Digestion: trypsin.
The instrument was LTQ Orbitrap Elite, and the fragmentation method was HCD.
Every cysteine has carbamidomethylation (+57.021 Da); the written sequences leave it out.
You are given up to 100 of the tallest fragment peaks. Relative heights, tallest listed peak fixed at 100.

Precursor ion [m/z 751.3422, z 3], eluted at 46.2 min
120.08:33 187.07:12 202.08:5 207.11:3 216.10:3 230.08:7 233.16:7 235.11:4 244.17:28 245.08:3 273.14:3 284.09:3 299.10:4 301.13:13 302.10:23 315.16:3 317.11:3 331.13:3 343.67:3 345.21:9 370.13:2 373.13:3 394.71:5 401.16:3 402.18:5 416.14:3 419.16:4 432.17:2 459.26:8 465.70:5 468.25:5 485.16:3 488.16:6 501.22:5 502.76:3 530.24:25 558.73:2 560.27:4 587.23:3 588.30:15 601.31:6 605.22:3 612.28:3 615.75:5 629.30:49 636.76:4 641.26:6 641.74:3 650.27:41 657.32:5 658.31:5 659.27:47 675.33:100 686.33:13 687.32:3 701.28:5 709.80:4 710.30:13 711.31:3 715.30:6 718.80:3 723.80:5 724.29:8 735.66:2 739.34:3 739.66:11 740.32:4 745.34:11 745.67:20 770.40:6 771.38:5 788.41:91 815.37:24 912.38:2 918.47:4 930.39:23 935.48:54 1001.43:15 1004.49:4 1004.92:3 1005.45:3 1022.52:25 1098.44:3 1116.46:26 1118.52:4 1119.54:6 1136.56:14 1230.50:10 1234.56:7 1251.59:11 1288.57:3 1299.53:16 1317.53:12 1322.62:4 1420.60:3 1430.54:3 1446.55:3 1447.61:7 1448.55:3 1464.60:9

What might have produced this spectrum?
HYTQVGEDADNSFISENTPK, almost certain

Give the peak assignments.
120.08 imm(F) | 187.07 int GE | 202.08 int NS | 207.11 int SF-CO | 216.10 int NT | 230.08 int DN | 235.11 int SF | 244.17 y2 | 245.08 int ED | 273.14 a2 | 284.09 int GED-H2O | 299.10 int DNS-H2O | 301.13 b2 | 302.10 int GED | 315.16 b5^2 | 317.11 int DNS | 331.13 int SEN | 343.67 b6^2 | 345.21 y3 | 373.13 int GEDA | 394.71 y7^2 | 401.16 int VGED | 402.18 b3 | 416.14 int DADN | 432.17 int SENT | 459.26 y4 | 465.70 b8^2 | 468.25 y8^2 | 501.22 b9^2 | 502.76 y9-H2O^2 | 530.24 b4 | 558.73 b10^2 | 560.27 y10-NH3^2 | 588.30 y5 | 601.31 a5 | 612.28 b5-NH3 | 615.75 b11^2 | 629.30 b5 | 650.27 b12-H2O^2 | 657.32 y6-H2O | 658.31 y6-NH3 | 659.27 b12^2 | 675.33 y6 | 686.33 b6 | 723.80 b13-H2O^2 | 724.29 b13-NH3^2 | 745.34 precursor-H2O^3 | 745.67 precursor-NH3^3 | 770.40 y7-H2O | 771.38 y7-NH3 | 788.41 y7 | 815.37 b7 | 912.38 b8-H2O | 930.39 b8 | 935.48 y8 | 1001.43 b9 | 1004.92 b18^2 | 1022.52 y9 | 1116.46 b10 | 1119.54 y10-NH3 | 1136.56 y10 | 1230.50 b11 | 1234.56 y11-NH3 | 1251.59 y11 | 1299.53 b12-H2O | 1317.53 b12 | 1322.62 y12 | 1464.60 b13

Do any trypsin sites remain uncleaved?
There are none.

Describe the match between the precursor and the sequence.
The error is +0.8 ppm, given a calculated m/z of 751.3416.